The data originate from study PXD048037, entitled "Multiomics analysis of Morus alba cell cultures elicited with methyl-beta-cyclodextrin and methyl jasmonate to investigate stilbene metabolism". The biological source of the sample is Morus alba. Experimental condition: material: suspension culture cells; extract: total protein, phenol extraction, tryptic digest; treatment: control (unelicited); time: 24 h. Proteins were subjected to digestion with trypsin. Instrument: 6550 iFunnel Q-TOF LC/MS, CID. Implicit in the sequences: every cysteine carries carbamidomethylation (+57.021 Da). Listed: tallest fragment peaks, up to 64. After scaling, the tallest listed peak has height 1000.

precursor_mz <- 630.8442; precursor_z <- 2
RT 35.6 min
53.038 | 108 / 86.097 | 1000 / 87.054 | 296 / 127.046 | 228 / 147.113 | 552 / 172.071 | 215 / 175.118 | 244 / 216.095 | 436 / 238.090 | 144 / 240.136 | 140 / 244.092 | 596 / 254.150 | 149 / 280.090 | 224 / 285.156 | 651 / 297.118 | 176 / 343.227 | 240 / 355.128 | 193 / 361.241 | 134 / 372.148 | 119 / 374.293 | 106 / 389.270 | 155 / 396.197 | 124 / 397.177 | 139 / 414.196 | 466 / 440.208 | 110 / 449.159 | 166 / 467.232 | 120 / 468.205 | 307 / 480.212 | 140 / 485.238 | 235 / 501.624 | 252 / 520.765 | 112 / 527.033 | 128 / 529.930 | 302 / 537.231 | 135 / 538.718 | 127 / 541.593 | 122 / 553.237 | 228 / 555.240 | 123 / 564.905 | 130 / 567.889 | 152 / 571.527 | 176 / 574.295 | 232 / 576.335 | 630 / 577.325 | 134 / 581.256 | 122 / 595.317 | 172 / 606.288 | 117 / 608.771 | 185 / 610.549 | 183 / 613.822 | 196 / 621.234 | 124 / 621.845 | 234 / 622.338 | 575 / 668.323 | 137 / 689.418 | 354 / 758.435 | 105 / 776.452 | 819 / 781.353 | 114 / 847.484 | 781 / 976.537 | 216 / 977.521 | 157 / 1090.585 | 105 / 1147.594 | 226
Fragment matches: 147.113: y1, 361.241: y3, 576.335: y5, 689.418: y6, 776.452: y7, 847.484: y8, 976.537: y9, 1090.585: y10, 1147.594: y11, 574.295: y11++, 285.156: b3, 414.196: b4, 485.238: b5, 758.435: y7-H2O, 397.177: b4-NH3, 467.232: b5-H2O, 468.205: b5-NH3, 555.240: b6-NH3, 668.323: b7-NH3, 621.845: parent-H2O++, 622.338: parent-NH3++, 172.071: internal GN, 244.092: internal NE, 372.148: internal GNEA, 86.097: imm(L/I), 87.054: imm(N)
Interpretation: LGNEASISQTIK
Confidence in the match: 99%
Formula: C53H93N15O20; Monoisotopic mass: 1259.6721 Da; Matched intensity: 59%; Bond coverage: 9 of 11; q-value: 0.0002; Protein: DUF642 domain-containing protein (L484_003208, W9RT32); Observed mass: 1259.674 Da; Order taken from the database: S8-Q9, T10-I11